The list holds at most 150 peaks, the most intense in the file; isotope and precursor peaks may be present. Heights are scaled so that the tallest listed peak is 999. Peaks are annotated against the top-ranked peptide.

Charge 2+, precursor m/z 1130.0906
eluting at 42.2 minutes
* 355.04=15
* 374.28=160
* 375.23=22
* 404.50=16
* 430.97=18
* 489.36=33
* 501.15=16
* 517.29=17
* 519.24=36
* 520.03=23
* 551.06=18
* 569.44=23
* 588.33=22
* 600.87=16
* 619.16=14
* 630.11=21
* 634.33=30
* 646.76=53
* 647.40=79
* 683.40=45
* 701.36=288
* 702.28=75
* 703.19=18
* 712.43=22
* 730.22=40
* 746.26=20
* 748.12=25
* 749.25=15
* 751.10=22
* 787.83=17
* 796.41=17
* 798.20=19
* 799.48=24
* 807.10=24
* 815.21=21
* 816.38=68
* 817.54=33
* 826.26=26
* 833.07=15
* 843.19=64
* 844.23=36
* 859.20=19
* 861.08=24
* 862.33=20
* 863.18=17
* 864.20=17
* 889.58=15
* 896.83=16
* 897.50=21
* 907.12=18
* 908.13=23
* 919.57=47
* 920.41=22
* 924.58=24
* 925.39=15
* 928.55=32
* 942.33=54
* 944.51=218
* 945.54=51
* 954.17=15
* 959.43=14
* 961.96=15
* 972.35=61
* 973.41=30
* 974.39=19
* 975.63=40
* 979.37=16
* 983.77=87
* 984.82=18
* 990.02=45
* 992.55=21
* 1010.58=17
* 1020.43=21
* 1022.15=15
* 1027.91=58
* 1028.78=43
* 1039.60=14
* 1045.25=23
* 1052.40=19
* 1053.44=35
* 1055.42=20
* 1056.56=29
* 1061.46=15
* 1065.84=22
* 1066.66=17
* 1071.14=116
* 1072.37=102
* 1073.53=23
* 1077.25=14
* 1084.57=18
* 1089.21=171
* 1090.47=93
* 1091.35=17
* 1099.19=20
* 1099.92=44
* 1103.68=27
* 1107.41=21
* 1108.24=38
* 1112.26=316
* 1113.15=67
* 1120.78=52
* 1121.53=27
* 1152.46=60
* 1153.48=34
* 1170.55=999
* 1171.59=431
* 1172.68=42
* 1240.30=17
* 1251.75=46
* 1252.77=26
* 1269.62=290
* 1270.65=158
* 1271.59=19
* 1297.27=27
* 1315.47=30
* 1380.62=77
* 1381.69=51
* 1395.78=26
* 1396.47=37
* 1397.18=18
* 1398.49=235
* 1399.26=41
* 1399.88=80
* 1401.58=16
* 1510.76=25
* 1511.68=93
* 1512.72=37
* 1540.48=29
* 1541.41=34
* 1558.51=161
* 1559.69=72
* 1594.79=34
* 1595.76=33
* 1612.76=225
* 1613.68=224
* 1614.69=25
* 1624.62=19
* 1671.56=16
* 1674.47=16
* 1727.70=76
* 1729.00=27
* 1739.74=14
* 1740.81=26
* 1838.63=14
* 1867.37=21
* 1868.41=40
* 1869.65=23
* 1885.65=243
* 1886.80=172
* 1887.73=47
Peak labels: 374.28: y(3) +KAR; 588.33: y(5) +VD; 701.36: y(6) +L; 816.38: y(7) +D; 944.51: y(8) +K; 1170.55: y(10) +PE; 1269.62: y(11) +V; 1398.49: y(12) +E; 1511.68: y(13) +I; 1612.76: y(14) +T; 1727.70: y(15) +D; 748.12: b(7); 1089.21: b(10) +IEV; 1315.47: b(12) +PE; 1558.51: b(14) +KD; 1885.65: b(17) +LVD; 1055.42: y(9)-H2O; 1152.46: y(10)-H2O; 1380.62: y(12)-H2O; 1594.79: y(14)-H2O; 630.11: b(6)-NH3; 730.22: b(7)-H2O; 843.19: b(8)-H2O; 972.35: b(9)-H2O; 375.23: y(3) isotope; 702.28: y(6) isotope; 749.25: b(7) isotope; 817.54: y(7) isotope; 945.54: y(8) isotope; 1171.59: y(10) isotope; 1270.65: y(11) isotope; 1512.72: y(13) isotope; 1559.69: b(14) isotope; 1613.68: y(14) isotope; 1886.80: b(17) isotope
Interpretation: FGAQQDTIEVPEKDLVDKAR
Match confidence: 0.99
Formula: C98H159N27O34; Theoretical neutral mass: 2258.1543 Da; Precursor error: +5.5 ppm; Intensity explained: 58%; Cleavages seen: 11 of 19; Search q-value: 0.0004; Protein match: DNA replication licensing factor MCM2 (MCM2, P49736); Protein positions: 851-870; Precursor neutral mass: 2258.167 Da

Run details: Sample species: Homo sapiens. Conditions of this sample: material: cultured cells; health: colorectal cancer; mixed cell lines: SW480 (non-metastatic) and SW620 (metastatic). Proteins were cut into peptides with trypsin. Analysis was carried out on LTQ Orbitrap Velos. Low-resolution MS/MS; allow 0.5 m/z on fragment masses.